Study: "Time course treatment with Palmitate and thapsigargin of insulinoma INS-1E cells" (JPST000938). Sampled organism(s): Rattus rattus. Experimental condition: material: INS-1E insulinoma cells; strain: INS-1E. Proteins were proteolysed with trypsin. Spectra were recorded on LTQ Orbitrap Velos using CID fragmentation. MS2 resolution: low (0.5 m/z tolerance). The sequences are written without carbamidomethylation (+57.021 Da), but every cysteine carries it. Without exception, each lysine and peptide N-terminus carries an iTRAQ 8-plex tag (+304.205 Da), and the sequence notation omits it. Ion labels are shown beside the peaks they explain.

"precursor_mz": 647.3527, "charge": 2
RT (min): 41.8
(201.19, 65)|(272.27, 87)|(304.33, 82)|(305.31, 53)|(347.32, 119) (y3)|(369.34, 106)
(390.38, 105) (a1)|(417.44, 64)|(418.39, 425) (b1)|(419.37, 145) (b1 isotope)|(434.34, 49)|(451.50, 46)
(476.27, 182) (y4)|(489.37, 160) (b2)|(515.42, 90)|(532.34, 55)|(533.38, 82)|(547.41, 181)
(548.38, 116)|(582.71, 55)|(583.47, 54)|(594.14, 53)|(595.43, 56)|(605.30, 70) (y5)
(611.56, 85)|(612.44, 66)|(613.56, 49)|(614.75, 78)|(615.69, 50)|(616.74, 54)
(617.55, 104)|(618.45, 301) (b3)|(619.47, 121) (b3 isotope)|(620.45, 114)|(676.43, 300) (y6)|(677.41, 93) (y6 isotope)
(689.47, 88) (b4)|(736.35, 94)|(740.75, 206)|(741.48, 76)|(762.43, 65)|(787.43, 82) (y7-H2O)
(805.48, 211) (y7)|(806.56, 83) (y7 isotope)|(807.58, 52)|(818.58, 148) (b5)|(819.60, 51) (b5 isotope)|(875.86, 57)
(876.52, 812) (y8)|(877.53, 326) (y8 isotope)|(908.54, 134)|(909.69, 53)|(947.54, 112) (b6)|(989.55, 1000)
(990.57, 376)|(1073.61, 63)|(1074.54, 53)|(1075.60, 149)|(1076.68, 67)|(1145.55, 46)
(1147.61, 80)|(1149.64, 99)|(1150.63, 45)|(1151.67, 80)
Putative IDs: {"LAEAEETAR": "99%"}
Modified residues: only the fixed ones
Chemical formula: C47[13C]7H92N15[15N]O20
Error: +2.3 ppm
Intensity explained: 46%
Cleavages seen: 6 of 8
Precursor neutral mass: 1292.691 Da
Order not shown by the fragments: T7-R9